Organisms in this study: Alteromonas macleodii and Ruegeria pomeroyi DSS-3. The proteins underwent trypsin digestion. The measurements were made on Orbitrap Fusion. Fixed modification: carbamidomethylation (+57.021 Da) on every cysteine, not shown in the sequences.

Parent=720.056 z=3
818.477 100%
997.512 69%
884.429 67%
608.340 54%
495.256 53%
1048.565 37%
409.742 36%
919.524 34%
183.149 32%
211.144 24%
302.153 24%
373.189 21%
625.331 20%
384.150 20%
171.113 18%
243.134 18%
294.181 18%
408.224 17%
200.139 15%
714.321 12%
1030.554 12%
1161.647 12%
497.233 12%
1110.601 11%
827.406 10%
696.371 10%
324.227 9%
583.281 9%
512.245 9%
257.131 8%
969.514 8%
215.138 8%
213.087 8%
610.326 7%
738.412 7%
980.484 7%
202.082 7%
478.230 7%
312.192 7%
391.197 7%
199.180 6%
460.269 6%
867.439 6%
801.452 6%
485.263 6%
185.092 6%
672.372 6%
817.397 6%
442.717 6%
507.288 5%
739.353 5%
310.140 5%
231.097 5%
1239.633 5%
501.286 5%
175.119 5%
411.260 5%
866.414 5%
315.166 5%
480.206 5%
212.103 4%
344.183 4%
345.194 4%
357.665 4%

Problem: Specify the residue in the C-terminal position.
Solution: That is lysine (K).

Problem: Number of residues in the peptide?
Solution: 20 residues long.

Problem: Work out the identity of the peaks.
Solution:
294.181  y2 +FK
408.224  y3 +N
495.256  y4 +S
608.340  y5 +I
818.477  y7 +PI
409.742  y7++
919.524  y8 +T
460.269  y8++
1048.565  y9 +E
1161.647  y10 +I
171.113  b2 +GL
302.153  b3 +M
373.189  b4 +A
501.286  b5 +K
884.429  b9
442.717  b9++
997.512  b10 +I
1110.601  b11 +I
1239.633  b12 +E
391.197  y3-NH3
478.230  y4-NH3
801.452  y7-NH3
1030.554  y9-H2O
866.414  b9-H2O
980.484  b10-NH3
345.194  a4
969.514  a10
183.149  internal-PI-CO
200.139  internal-AK
202.082  internal-SN
211.144  internal-PI
212.103  internal-PN
213.087  internal-ET-H2O
215.138  internal-IE-CO
231.097  internal-ET
243.134  internal-IE
312.192  internal-TPI
315.166  internal-ISN
324.227  internal-PII
344.183  internal-IET
384.150  internal-PNGD
411.260  internal-PIIS
497.233  internal-PNGDI
672.372  internal-PIISNF

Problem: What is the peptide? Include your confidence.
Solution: {"GLMAKPNGDIIETPIISNFK": "almost certain, 99%"}

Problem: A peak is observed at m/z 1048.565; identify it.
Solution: What appears at m/z 1048.565 is y9, namely the last 9 residues (ETPIISNFK), charge 1+.

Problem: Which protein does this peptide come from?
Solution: DNA-directed RNA polymerase subunit beta' (rpoC, Q5LMQ6, Ruegeria pomeroyi), residues 742 to 761.